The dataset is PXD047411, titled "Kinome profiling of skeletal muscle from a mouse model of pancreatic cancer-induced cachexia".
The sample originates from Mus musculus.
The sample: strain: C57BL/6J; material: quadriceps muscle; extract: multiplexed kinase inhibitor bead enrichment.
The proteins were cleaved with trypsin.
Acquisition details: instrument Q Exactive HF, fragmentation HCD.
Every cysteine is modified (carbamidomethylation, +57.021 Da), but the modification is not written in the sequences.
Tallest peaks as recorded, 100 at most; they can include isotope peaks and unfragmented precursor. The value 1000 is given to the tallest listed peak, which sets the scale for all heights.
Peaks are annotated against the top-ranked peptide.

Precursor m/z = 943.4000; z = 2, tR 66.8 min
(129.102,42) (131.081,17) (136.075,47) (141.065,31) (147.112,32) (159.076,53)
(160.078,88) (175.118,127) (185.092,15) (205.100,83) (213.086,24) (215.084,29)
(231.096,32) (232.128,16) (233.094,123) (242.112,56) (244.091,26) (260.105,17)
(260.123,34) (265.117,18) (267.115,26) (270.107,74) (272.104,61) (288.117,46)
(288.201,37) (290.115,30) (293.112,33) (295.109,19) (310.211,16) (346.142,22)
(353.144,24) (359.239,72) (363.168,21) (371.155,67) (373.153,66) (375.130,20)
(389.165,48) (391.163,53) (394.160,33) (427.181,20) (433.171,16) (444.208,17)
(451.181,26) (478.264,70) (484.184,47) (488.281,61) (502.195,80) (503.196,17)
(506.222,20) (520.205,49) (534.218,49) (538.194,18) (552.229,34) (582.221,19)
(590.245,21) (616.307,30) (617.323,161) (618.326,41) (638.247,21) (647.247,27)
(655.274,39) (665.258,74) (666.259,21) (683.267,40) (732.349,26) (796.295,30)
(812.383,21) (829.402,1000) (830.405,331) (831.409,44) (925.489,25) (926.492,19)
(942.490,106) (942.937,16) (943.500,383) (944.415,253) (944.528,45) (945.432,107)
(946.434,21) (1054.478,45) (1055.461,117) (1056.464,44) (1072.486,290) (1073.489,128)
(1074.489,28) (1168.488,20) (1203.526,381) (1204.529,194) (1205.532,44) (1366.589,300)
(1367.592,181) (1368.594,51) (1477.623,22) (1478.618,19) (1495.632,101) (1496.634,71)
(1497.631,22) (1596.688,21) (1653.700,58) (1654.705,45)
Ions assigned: 131.081 = int TG-CO, 136.075 = Y immonium, 141.065 = int TG-H2O, 159.076 = int TG, 175.118 = y1, 185.092 = int DP-CO, 205.100 = a2, 213.086 = int DP, 215.084 = b2-H2O, 231.096 = int TE, 233.094 = b2, 242.112 = int TGT-H2O, 244.091 = int QD, 260.105 = int MQ, 260.123 = int TGT, 265.117 = int EY-CO, 267.115 = int YM-CO, 270.107 = int GTE-H2O, 272.104 = b3-H2O, 288.117 = int GTE, 288.201 = y2, 290.115 = b3, 293.112 = int EY, 295.109 = int YM, 359.239 = y3, 363.168 = a4, 373.153 = b4-H2O, 375.130 = int MQD, 389.165 = int TGTE, 391.163 = b4, 394.160 = int TEY, 451.181 = int GTEY, 488.281 = y4, 502.195 = b5-H2O, 503.196 = b5-H2O M+1, 520.205 = b5, 538.194 = int YMQD, 617.323 = y5, 618.326 = y5 M+1, 655.274 = a6, 665.258 = b6-H2O, 666.259 = b6-H2O M+1, 683.267 = b6, 732.349 = y6, 796.295 = b7-H2O, 812.383 = y7-NH3, 829.402 = y7, 830.405 = y7 M+1, 831.409 = y7 M+2, 1054.478 = y9-H2O, 1055.461 = y9-NH3, 1056.464 = y9-NH3 M+1, 1072.486 = y9, 1073.489 = y9 M+1, 1074.489 = y9 M+2, 1203.526 = y10, 1204.529 = y10 M+1, 1205.532 = y10 M+2, 1366.589 = y11, 1367.592 = y11 M+1, 1368.594 = y11 M+2, 1477.623 = y12-H2O, 1478.618 = y12-H2O M+1, 1495.632 = y12, 1496.634 = y12 M+1, 1497.631 = y12 M+2, 1596.688 = y13, 1653.700 = y14, 1654.705 = y14 M+1
Call: MTGTEYMQDPDEEALR - 99%
Elemental formula: C77H120N20O31S2
Calculated monoisotopic mass: 1884.7870 Da
Precursor error: -0.8 ppm
Share of listed intensity explained: 77%
Cleavages seen: 13 of 15
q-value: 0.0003
Protein: LIM domain-binding protein 3 (Ldb3, Q9JKS4)
Location: 278-293
Precursor neutral mass: 1884.785 Da
Peptide ends: one end was not made by the enzyme